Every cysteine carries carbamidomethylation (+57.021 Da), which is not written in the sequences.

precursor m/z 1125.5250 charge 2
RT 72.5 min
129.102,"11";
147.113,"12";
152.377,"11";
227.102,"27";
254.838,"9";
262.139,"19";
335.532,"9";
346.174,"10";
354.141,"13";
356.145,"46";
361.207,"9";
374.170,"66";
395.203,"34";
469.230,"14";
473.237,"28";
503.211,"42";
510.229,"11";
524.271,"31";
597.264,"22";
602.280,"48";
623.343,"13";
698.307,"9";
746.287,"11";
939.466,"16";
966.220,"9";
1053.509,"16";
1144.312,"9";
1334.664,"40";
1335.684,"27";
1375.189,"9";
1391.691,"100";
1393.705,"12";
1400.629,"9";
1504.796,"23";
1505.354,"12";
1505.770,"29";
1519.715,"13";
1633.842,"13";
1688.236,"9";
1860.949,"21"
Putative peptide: SN(deam)TSPEELGPLANQLTSDYGR, 99%
PTMs: deamidation on N2
Formula: C94H148N26O38
Mass error: -4.1 ppm
Explained intensity: 41%
Observed mass: 2249.035 Da
Residues whose order the peaks leave open: S1-E6, P10-A12, Q14-L15, Y19-R21
Peak identities: y13 = 1391.691 | int(PEE) = 356.145 | y12 = 1334.664 | y3 = 395.203 | y14 = 1504.796 | y5 = 597.264 | y8 = 939.466 | y9 = 1053.509 | int(PEEL) = 469.230 | y15 = 1633.842 | b7 = 746.287 | y4 = 510.229 | y6 = 698.307

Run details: The sample under study is from Homo sapiens. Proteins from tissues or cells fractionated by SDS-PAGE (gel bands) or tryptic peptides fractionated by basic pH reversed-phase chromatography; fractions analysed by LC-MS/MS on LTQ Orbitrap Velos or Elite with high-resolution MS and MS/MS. Digestion protease: trypsin. Precursors were fragmented using HCD.